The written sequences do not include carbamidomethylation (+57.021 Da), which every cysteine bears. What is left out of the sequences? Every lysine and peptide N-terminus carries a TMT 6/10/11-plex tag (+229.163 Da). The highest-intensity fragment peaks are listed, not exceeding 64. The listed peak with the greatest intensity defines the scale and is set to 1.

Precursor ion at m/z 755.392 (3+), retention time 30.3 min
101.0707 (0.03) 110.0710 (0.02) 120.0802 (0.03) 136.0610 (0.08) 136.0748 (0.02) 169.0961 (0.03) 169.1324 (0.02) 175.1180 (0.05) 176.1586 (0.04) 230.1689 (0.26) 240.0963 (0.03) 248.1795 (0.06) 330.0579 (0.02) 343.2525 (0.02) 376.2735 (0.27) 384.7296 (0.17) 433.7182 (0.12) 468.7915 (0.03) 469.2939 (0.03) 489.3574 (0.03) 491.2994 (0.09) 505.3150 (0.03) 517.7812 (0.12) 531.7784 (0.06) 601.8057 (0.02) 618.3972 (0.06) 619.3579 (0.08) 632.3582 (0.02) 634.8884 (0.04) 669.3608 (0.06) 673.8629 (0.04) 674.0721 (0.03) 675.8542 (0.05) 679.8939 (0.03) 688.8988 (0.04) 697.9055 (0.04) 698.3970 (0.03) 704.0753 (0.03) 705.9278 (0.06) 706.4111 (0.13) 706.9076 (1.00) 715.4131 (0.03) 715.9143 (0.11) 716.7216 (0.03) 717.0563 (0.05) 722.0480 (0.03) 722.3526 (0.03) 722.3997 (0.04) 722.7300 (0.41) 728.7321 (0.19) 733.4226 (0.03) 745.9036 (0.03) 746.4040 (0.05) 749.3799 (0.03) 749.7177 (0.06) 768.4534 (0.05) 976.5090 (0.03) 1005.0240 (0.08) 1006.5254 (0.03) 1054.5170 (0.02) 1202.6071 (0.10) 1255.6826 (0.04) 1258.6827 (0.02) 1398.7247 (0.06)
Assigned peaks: {"230.17": "intact tag", "343.25": "b(1)", "376.27": "y(1)", "384.73": "b(5)-98^2", "433.72": "b(5)^2", "505.32": "y(2)", "531.78": "b(7)^2", "601.81": "y(8)^2", "618.40": "y(3)", "715.41": "y(4)-18", "722.73": "prec-98^3", "733.42": "y(4)", "749.38": "prec-18^3", "749.72": "prec-17^3", "768.45": "b(5)-98", "976.51": "y(6)", "1202.61": "y(8)", "1398.72": "y(10)"}
Peptide candidates:
* IEGRT(+79.97)PVPENEDIEK | 0.99
Matched intensity: 36%
Bonds covered: 8 of 14
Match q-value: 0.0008
From protein: Precorrin-4 methylase cbiF (cbiF, Q97JA6)
Position in protein: 137-151
Taxon: Clostridium acetobutylicum
Measured neutral mass: 2263.154 Da
Order not fixed by the main ion series: E2-T5, P6-V7, P8-E9, N10-E11

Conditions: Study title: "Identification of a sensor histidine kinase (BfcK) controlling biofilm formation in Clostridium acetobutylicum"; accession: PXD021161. Taxonomy: Clostridium acetobutylicum. Sample details: medium: P2 fermentation medium. The peptides come from proteins digested with trypsin. The instrument was Q Exactive, and the fragmentation method was HCD.